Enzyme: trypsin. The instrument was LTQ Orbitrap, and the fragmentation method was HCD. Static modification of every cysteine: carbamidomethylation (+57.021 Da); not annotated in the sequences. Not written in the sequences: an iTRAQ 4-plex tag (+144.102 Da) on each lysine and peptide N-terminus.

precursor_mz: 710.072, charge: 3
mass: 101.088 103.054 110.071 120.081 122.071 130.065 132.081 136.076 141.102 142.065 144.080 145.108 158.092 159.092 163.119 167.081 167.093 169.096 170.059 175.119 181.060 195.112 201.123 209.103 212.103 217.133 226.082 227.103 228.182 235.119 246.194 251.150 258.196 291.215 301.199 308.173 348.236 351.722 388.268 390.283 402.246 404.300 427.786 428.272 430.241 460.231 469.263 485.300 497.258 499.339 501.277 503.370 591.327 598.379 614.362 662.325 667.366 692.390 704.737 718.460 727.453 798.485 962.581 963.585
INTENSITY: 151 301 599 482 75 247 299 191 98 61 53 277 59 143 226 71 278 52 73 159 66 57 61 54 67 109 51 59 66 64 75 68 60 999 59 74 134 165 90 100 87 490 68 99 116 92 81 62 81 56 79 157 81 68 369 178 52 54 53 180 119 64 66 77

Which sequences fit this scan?
ILQDIASGSHPFSQVLK
Probability correct: 99%

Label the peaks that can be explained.
immonium H 110.071, immonium F 120.081, tag ion 145.108, HP internal 235.119, b1 258.196, y1 291.215, y2 404.300, b3 499.339, y3 503.370, b4 614.362, y5 718.460, b5 727.453, b6 798.485, y7 962.581, y7 isotope 963.585